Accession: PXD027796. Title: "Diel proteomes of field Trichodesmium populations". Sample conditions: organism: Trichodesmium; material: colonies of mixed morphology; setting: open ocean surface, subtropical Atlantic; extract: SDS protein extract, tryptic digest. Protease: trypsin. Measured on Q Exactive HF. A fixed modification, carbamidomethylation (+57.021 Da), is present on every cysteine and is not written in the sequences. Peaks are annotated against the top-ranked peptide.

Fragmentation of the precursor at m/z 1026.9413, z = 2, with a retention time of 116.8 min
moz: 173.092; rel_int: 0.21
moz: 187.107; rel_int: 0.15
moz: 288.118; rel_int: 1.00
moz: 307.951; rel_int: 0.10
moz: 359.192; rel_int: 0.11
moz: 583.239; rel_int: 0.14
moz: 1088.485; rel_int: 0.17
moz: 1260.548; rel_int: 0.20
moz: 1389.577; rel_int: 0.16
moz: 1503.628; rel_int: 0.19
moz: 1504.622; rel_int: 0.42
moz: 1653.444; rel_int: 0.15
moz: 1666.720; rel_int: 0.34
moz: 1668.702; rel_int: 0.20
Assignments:
173.092 → b2
288.118 → b3
1088.485 → y9
1260.548 → y11
1389.577 → y12
1503.628 → y13
1666.720 → y14
Assignment: TADVYNEGDYRLNTGSYD
Match confidence: fairly high
Other candidates: none
Mods: none
Elemental formula: C87H125N23O35
Calculated mass: 2051.8708 Da
Precursor mass error: -1.4 ppm
Backbone bonds with an ion: 7 of 17
Observed mass: 2051.868 Da